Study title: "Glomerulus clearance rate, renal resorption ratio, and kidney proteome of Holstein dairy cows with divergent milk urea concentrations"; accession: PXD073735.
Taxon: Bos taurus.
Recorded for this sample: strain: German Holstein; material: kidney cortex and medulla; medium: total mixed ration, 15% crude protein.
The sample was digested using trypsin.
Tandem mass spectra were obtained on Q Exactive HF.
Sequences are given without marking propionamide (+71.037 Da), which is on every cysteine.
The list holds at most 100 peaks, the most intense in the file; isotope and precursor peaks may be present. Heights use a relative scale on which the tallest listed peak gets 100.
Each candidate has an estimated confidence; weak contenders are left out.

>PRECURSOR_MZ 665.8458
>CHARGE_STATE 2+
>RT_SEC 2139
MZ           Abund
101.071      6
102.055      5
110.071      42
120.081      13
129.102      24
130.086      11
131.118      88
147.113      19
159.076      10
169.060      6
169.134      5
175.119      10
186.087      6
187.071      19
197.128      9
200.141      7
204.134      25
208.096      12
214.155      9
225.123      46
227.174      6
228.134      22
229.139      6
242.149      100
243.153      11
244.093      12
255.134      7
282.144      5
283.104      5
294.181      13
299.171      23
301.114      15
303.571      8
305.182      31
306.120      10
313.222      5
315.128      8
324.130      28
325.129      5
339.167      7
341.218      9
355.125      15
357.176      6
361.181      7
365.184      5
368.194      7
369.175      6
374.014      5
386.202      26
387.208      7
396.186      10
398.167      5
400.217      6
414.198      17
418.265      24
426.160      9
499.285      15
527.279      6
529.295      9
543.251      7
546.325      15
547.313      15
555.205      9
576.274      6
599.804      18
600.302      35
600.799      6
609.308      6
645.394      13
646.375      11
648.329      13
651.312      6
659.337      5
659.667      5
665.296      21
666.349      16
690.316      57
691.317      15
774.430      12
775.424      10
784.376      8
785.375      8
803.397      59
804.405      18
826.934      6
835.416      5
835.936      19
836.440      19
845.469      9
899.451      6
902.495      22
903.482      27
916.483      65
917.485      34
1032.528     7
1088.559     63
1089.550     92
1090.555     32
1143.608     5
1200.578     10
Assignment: LQGEGAEVQ[Deamidated]LTGK
Posterior probability: 0.30
Observed mass: 1329.677 Da
Identified fragments: 147.113 y1+, 204.134 y2+, 305.182 y3+, 418.265 y4+, 547.313 y5+, 646.375 y6+, 775.424 y7+, 903.482 y9+, 1032.528 y10+, 1089.550 y11+, 609.308 y12++, 242.149 b2+, 299.171 b3+, 784.376 b8+, 129.102 y1-H2O+, 130.086 y1-NH3+, 529.295 y5-H2O+, 1200.578 y12-NH3+, 600.302 y12-H2O++, 225.123 b2-NH3+, 282.144 b3-NH3+, 214.155 a2+, 244.093 internal-GEG, 315.128 internal-QGE, 357.176 internal-GAEV, 101.071 immonium Q, 102.055 immonium E, 243.153 b2+ isotope, 600.799 y12-H2O++ isotope, 785.375 b8+ isotope, 1090.555 y11+ isotope